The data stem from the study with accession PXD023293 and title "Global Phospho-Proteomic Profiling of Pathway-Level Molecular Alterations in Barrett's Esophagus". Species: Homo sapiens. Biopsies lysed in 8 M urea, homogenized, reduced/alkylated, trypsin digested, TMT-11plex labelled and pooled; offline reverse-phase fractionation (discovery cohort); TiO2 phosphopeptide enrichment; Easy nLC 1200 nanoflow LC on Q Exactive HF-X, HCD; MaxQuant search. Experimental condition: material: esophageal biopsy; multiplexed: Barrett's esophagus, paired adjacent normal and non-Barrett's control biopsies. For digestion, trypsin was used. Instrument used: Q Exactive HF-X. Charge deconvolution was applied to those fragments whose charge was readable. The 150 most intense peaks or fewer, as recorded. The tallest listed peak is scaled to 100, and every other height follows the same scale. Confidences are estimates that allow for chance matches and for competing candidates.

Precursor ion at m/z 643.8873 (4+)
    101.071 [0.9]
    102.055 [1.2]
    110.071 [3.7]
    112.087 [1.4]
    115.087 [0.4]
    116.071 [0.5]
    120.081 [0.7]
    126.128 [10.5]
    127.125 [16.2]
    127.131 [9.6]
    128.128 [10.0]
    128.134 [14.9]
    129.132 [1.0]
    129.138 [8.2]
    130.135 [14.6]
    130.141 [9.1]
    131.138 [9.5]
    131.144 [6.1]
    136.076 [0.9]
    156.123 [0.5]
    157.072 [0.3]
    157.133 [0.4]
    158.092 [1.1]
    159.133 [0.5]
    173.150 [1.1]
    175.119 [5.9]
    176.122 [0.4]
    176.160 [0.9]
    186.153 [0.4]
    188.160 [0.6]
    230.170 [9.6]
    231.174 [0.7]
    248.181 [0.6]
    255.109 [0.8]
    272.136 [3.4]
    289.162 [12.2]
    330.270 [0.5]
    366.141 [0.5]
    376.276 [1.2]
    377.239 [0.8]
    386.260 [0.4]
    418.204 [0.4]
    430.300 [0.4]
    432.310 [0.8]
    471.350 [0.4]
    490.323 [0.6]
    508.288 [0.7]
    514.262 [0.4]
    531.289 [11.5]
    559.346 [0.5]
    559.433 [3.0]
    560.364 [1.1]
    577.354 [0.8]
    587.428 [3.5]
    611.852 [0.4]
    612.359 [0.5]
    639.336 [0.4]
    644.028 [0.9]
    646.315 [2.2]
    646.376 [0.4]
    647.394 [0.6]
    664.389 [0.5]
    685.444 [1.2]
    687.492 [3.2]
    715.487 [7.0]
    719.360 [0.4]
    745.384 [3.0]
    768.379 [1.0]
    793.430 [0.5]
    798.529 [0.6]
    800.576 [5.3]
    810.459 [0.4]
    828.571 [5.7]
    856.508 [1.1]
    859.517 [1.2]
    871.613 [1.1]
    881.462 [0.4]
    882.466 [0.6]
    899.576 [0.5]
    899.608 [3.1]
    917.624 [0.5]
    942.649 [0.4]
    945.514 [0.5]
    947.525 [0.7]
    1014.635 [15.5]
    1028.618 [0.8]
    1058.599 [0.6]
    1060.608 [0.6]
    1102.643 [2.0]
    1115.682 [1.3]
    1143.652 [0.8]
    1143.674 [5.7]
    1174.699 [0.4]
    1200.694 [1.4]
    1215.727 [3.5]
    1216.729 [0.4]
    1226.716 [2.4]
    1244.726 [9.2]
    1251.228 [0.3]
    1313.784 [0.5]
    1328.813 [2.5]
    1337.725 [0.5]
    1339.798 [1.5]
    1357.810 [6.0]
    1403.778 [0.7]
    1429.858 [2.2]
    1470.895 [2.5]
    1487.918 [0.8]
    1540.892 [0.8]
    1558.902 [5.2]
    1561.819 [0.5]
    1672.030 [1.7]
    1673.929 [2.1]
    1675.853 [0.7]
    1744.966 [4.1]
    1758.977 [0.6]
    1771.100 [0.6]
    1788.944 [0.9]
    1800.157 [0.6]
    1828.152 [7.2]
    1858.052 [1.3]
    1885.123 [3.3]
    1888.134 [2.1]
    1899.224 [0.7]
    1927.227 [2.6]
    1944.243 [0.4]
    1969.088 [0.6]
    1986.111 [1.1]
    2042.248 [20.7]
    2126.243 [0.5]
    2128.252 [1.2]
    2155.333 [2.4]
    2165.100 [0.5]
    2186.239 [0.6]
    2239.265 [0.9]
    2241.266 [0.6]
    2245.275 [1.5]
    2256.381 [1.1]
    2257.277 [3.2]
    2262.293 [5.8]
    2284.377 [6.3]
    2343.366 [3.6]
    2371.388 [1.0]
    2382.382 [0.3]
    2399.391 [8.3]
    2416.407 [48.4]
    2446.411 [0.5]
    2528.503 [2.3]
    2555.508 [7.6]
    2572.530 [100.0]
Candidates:
- [+229.1629]-K[+229.1629]QLADETLLK[+229.1629]VDLENR: firm
Elemental formula: C105[13C]12H201N26[15N]3O34
Monoisotopic mass: 2571.5204 Da
Mass error: -0.1 ppm
Explained intensity: 75%
Cleavages seen: 15 of 15
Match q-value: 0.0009
Protein: Lamin-B1 (LMNB1, P20700)
What each peak is: 175.12: y1 +R, 289.16: y2 +N, 418.20: y3 +E, 531.29: y4 +L, 646.32: y5 +D, 745.38: y6 +V, 1102.64: y7 +K[+229.1629], 1215.73: y8 +L, 1328.81: y9 +L, 1429.86: y10 +T, 1558.90: y11 +E, 1673.93: y12 +D, 1744.97: y13 +A, 1858.05: y14 +L, 1986.11: y15 +Q, 587.43: b1 +[+229.1629]-K[+229.1629], 715.49: b2 +Q, 828.57: b3 +L, 899.61: b4 +A, 1014.64: b5 +D, 1143.67: b6 +E, 1244.73: b7 +T, 1357.81: b8 +L, 1470.90: b9 +L, 1828.15: b10 +K[+229.1629], 1927.23: b11 +V, 2042.25: b12 +D, 2155.33: b13 +L, 2284.38: b14 +E, 158.09: y1-NH3, 272.14: y2-NH3, 514.26: y4-NH3, 1540.89: y11-H2O, 1969.09: y15-NH3, 1226.72: b7-H2O, 1339.80: b8-H2O, 559.43: a1, 687.49: a2, 800.58: a3, 871.61: a4, 1115.68: a6, 1216.73: a7, 1800.16: a10, 1899.22: a11, 2256.38: a14, 2572.53: parent, 471.35: internal-LK[+229.1629], 685.44: internal-LK[+229.1629]VD, 101.07: Imm-Q, 102.06: Imm-E, 112.09: Imm-R-NH3, 230.17: cleaved tag, 126.13: reporter, 127.13: reporter, 127.13: reporter, 128.13: reporter, 128.13: reporter, 129.13: reporter, 129.14: reporter, 130.14: reporter, 130.14: reporter, 131.14: reporter, 131.14: reporter, 176.12: y1 13C, 231.17: cleaved tag 13C